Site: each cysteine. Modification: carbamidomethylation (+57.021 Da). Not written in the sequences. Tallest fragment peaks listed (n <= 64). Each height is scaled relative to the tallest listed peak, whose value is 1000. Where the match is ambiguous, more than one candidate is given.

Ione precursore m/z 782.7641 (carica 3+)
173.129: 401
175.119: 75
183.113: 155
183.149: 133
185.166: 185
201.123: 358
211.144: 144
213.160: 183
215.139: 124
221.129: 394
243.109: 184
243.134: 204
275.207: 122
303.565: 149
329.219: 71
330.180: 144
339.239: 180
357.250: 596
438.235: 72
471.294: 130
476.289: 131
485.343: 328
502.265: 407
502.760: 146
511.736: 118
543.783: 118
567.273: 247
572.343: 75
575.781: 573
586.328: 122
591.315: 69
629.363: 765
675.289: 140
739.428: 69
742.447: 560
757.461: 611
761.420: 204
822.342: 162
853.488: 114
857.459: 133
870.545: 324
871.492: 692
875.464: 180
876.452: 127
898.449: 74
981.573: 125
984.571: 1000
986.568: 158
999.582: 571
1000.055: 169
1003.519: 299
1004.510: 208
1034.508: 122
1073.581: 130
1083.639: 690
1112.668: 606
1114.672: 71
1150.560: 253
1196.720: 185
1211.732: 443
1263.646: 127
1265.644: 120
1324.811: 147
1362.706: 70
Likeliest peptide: KVTFN(deam)GLNQM(ox)IVIELGTNPLK
Confidence: 0.98
Modifications: deamidation on N5 and oxidation on M10
Elemental formula: C105H176N26O32S
Share of listed intensity explained: 61%
Species: Homo sapiens
Neutral mass: 2345.270 Da
Assigned peaks:
y9	984.571
y6	629.363
y8	871.492
y10	1083.639
y3	357.250
b10^2	575.781
y7	742.447
b9^2	502.265
internal VT-CO	173.129
internal VT	201.123
b9	1003.519
b10	1150.560
b10-NH3^2	567.273
internal IE	243.134
b7	761.420
internal IV-CO	185.166
y11	1196.720
internal NQ	243.109
internal IV	213.160
b8	875.464
y3-H2O	339.239
internal VT-H2O	183.113
b2-NH3	211.144
b8-H2O	857.459
b4	476.289
y4	471.294
b11	1263.646
internal IE-CO	215.139
y8-H2O	853.488
y5	572.343
b8^2	438.235
b3	329.219
b12	1362.706
b5	591.315

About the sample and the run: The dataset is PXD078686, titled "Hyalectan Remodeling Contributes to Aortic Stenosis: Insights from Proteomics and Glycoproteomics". In terms of species, the sample is from Homo sapiens. Recorded for this sample: material: aortic valve leaflet; extract: 4 M guanidine hydrochloride extract (core matrisome), deglycosylated. Enzyme: trypsin. Tandem mass spectra were obtained on Q Exactive HF by means of HCD fragmentation.